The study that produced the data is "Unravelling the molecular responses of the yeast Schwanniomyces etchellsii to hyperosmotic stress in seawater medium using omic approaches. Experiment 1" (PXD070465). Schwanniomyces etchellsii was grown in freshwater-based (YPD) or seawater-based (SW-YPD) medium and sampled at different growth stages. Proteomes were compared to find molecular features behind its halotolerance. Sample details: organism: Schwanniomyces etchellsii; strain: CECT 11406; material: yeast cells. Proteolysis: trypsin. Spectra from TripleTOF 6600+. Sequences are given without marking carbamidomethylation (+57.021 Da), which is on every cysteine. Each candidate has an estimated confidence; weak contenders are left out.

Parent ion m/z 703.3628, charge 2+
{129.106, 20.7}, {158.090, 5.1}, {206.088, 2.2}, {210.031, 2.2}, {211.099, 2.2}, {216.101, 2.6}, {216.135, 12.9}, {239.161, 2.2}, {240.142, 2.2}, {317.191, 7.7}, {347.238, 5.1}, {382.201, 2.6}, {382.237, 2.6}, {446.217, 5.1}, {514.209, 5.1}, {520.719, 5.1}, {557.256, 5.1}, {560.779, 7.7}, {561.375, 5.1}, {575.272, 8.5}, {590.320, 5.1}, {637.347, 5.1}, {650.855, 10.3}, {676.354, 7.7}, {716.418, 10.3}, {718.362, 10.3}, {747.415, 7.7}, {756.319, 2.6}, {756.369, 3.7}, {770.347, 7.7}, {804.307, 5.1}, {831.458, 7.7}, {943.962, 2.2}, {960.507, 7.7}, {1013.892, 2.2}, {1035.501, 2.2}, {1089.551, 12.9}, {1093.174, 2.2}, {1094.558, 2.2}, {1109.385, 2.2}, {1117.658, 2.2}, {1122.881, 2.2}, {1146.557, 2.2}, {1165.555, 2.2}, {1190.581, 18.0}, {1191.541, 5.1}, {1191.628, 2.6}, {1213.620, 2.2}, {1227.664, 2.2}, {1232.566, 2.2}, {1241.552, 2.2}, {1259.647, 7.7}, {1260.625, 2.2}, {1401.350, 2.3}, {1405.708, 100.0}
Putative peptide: SKTEELQNESLK
Confidence: 0.99
Not ruled out: none found
Chemical formula: C58H100N16O24; Theoretical neutral mass: 1404.7096 Da; Error: +1.0 ppm; Intensity explained: 24%; Residues whose order the peaks leave open: S1-K2, N8-K12
Fragment annotation:
| m/z | ion |
|---|---|
| 216.14 | b2 |
| 446.22 | b4 |
| 557.26 | b5-H2O |
| 575.27 | b5 |
| 590.32 | y5 |
| 718.36 | y6 |
| 831.46 | y7 |
| 960.51 | y8 |
| 1089.55 | y9 |
| 1190.58 | y10 |